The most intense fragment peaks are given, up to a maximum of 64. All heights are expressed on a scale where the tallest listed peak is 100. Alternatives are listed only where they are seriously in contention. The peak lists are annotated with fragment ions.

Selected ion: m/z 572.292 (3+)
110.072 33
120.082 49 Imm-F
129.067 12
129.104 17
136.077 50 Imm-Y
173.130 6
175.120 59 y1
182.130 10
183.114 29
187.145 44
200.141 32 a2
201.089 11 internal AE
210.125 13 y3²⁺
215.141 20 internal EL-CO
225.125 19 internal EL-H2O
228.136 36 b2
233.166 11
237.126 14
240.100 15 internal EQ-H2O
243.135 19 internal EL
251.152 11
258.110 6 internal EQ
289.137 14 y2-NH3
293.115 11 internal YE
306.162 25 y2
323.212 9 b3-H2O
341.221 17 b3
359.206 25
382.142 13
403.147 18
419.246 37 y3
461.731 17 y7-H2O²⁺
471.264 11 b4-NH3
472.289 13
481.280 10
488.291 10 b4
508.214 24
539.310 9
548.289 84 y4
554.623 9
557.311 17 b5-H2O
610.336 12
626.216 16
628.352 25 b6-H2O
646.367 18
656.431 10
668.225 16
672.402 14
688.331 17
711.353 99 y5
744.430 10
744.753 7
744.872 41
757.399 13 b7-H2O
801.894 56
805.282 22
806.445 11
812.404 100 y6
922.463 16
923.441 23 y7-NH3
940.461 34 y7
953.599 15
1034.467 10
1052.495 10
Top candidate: QVIFSAEQTYELMR, probability 0.99
Modified residues: none
Elemental formula: C76H119N19O24S
Cleavages seen: 10 of 13
Protein: Nuclear pore complex protein Nup85 (NUP85, Q9BW27)
Protein positions: 589-602
Protein's organism: Homo sapiens
Observed mass: 1713.854 Da
Residues whose order the peaks leave open: Q1-V2, S5-E7

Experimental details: In terms of species, the sample is from Homo sapiens. Digest: trypsin. Fragmentation was carried out by HCD.